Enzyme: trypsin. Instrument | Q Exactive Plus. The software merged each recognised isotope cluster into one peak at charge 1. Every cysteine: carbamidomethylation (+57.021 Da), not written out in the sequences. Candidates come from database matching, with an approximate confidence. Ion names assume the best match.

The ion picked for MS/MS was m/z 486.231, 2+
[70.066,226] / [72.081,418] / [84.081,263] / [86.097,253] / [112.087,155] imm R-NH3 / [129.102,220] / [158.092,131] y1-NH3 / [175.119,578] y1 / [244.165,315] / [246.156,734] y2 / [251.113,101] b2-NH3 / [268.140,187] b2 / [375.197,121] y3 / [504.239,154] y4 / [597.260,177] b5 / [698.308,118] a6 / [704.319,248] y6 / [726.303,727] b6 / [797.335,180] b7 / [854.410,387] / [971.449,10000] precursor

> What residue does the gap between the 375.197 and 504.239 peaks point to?
The two peaks differ by 129.042; this matches glutamate (E), residue mass 129.043.

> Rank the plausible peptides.
[Gln->pyro-Glu]-QRAEEEAR [high, 99%]

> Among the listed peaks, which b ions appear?
b2, b5, b6 and b7.

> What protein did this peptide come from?
Translation initiation factor IF-2 (infB, Q9HV55), residues 129 to 136 (other genes whose proteins hold it: 1).

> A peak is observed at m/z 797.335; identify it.
For m/z 797.335, the assignment is b7: the first 7 residues (QRAEEEA), charge 1+.